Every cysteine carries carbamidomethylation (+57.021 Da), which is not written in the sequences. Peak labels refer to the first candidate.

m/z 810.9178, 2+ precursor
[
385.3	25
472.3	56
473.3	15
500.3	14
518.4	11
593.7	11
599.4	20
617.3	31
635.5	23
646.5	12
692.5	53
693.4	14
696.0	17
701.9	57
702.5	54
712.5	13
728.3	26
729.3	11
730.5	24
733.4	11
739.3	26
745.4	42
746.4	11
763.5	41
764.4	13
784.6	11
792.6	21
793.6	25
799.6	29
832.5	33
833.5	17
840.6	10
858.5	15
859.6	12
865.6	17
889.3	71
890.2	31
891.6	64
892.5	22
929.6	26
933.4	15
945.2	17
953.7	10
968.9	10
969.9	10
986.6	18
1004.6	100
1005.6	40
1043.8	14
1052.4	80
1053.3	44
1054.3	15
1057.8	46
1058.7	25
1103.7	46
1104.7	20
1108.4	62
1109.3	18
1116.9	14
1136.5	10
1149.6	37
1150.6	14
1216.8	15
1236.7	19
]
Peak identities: [(385.3, "y(3)"), (472.3, "y(4)"), (473.3, "y(4) isotope"), (500.3, "b(5)-H2O"), (518.4, "b(5)"), (599.4, "b(6)-H2O"), (617.3, "b(6)"), (635.5, "y(5)"), (692.5, "y(6)"), (693.4, "y(6) isotope"), (712.5, "b(7)-H2O"), (730.5, "b(7)"), (763.5, "y(7)"), (764.4, "y(7) isotope"), (858.5, "b(8)"), (891.6, "y(8)"), (892.5, "y(8) isotope"), (929.6, "b(9)"), (986.6, "b(10) or y(9)-H2O"), (1004.6, "y(9)"), (1005.6, "y(9) isotope"), (1103.7, "y(10)"), (1104.7, "y(10) isotope"), (1149.6, "b(11)"), (1150.6, "b(11) isotope"), (1216.8, "y(11)"), (1236.7, "b(12)")]
Best candidate: TDGMLVIQAGYSPLR
Probability correct: 99%
Modifications: none | Calculated mass: 1619.8341 Da | Precursor mass error: -8.1 ppm | Cleavages seen: 9 of 14 | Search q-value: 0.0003 | Taxon: Chlamydomonas reinhardtii | Stretches of unproven order: T1-M4, P13-R15

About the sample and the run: This sample is of Chlamydomonas reinhardtii origin. The sample: run type: fraction series; strain: UTEX 2337 (cell wall-less); material: whole cells; extract: nuclear extract (CelLytic PN kit); method: size exclusion fractionation (BioSep-SEC-s4000), Orbitrap Fusion; fraction: 34. Proteins were digested with trypsin. The fragment scans are low resolution (about ±0.5 m/z).